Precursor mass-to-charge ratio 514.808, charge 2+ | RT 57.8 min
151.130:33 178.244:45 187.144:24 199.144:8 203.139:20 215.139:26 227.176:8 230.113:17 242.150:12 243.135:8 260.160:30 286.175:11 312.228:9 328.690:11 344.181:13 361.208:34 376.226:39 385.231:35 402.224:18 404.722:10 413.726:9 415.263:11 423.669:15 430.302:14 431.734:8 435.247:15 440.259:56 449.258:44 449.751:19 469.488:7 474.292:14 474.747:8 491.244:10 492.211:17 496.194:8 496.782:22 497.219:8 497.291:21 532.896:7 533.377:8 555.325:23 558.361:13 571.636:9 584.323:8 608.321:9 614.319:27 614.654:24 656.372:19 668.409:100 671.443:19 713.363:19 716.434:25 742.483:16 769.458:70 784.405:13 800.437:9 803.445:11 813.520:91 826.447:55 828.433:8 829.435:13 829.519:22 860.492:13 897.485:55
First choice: RVADILTQL
Estimated probability: 75%
Alternative assignments: AQLNKLTQL [5%]; something unlisted [20%]
Another sequence also explains some of the peaks.
Observed mass: 1027.601 Da
Interpreted peaks (best match): 242.150 (y2-H2O), 243.135 (y2-NH3), 260.160 (y2), 344.181 (y3-NH3), 361.208 (y3), 376.226 (b7-H2O 2+), 385.231 (b7 2+), 440.259 (b8-H2O 2+), 449.258 (b8 2+), 474.292 (y4), 555.325 (b5), 668.409 (b6), 769.458 (b7)

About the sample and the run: The sample material stems from Homo sapiens. Conditions of this sample: material: CD34-enriched hematopoietic progenitor cells from mobilized blood; clinical group: benign (no hematological malignancy); extract: HLA class I peptides (W6/32 immunoaffinity); method: nano-LC-MS/MS, Orbitrap Fusion Lumos, CID, positive. Peptides analyzed as is, no protease digest. Fragmentation was done with CID.